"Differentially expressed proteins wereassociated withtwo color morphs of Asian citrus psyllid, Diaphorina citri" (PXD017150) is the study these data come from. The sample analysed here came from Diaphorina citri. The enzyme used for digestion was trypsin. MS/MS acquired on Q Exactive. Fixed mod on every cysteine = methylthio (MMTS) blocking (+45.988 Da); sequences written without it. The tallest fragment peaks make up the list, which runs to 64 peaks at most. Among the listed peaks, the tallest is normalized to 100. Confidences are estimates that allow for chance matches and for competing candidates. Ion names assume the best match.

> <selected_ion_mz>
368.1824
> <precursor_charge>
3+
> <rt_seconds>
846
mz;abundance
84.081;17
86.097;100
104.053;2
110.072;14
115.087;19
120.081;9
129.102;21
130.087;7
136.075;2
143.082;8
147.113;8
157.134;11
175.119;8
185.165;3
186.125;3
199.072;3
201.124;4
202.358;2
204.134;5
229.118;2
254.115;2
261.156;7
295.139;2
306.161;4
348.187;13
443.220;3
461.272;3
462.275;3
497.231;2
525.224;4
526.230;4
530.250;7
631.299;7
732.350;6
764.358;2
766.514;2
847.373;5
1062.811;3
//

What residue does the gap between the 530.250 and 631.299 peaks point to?
A gap of 101.049 fits threonine (T), residue mass 101.048.

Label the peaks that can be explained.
[(175.119, "y1"), (443.220, "y3"), (530.250, "y4"), (631.299, "y5"), (732.350, "y6"), (847.373, "y7"), (143.082, "b2"), (115.087, "a2"), (201.124, "internal-ID-CO"), (229.118, "internal-ID"), (86.097, "imm(L/I)"), (104.053, "imm(M)"), (110.072, "imm(H)")]

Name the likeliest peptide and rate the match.
AAIDTTSMHR (prob. 99%)
Likely interfering peptide: MGHAGAIISGGK, 3+, precursor 366.86. Ions: y1 147.113, y2 204.134, y3 261.156, y4 348.187, y5 461.272, b6 525.224